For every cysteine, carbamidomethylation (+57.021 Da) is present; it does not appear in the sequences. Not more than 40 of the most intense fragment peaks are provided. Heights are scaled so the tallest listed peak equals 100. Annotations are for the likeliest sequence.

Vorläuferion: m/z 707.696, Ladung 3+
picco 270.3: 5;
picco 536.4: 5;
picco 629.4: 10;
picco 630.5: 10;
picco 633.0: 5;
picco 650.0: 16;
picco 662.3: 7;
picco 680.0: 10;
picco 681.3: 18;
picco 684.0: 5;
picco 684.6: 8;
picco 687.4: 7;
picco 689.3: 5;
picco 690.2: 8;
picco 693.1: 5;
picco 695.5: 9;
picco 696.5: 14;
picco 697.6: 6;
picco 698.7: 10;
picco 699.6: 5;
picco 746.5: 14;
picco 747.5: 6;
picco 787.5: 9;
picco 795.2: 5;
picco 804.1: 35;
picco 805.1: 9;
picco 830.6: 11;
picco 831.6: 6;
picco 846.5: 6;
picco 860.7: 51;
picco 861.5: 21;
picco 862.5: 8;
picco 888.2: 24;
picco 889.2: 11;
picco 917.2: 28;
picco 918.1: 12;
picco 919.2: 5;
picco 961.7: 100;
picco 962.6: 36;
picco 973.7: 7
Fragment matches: 536.4 (y9-H2O++) | 629.4 (b12-H2O++) | 630.5 (y11++) | 650.0 (b18+++ or b6) | 662.3 (y5) | 680.0 (y12++) | 830.6 (y15++) | 846.5 (y7) | 888.2 (y16++) | 961.7 (y17++ or y8)
Candidates:
  AKFDSTLVGLQDALDDEKR | firm
Explained intensity: 35% | Backbone bonds with an ion: 6 of 18

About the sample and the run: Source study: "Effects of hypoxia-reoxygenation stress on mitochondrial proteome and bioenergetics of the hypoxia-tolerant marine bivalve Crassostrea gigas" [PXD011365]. The material is from Magallana gigas. Sample details: material: gill mitochondria; extract: phosphoprotein-enriched mitochondrial proteins. Digestion was done with trypsin. The fragment scans are low resolution (about ±0.5 m/z).